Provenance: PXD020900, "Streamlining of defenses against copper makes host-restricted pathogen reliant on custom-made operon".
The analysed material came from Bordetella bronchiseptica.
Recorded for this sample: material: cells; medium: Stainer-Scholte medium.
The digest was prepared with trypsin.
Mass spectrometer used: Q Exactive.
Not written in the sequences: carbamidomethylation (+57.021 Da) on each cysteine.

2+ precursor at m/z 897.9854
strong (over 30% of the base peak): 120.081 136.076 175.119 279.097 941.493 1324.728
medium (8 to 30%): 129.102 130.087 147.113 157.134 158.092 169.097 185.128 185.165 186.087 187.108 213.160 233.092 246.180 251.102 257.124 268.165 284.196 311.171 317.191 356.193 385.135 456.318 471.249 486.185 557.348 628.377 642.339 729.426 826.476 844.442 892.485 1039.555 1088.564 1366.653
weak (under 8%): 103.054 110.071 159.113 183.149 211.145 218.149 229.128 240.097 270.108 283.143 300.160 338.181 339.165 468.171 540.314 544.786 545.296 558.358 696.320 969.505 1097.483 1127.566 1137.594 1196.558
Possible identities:
1) ALVLDRDDAPAIVEAAR (confident, 99%)
PTMs: none
Calculated monoisotopic mass: 1793.9636 Da
Mass error: -4.1 ppm
Bond coverage: 9 of 16
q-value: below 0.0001
Protein: Acetylornithine aminotransferase 2 (argD2, Q7WDN7)
Residues: 334-350
Annotation: a2 (157.134); y1-17 (158.092); y1 (175.119); b2 (185.128); y2-17 (229.128); b3 (284.196); y3 (317.191); y12(2+) (642.339); y7 (729.426); y8 (826.476); b9 (969.505); y11 (1127.566); b11 (1137.594)